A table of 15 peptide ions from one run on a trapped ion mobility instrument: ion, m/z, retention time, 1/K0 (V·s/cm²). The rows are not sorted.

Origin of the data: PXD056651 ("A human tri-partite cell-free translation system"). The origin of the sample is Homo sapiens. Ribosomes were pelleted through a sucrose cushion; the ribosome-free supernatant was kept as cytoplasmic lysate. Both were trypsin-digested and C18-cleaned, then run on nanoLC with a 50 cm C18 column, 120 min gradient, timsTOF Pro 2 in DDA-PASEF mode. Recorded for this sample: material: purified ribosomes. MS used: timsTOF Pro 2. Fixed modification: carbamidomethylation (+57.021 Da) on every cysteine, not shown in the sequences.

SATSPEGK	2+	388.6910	7.8	0.698
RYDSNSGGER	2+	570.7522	8.7	0.833
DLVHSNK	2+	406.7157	9.8	0.762
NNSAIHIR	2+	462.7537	15.3	0.800
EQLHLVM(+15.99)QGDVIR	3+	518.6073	51.8	0.808
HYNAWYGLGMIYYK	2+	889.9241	83.9	1.107
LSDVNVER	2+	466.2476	23.0	0.816
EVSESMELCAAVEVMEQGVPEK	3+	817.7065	101.2	1.021
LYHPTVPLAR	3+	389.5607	47.9	0.761
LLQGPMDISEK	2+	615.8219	57.8	0.916
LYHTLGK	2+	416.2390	15.8	0.779
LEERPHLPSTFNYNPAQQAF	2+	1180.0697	76.9	1.241
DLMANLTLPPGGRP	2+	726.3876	86.1	0.983
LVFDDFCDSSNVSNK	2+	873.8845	68.8	1.068
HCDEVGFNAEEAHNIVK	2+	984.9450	44.7	1.144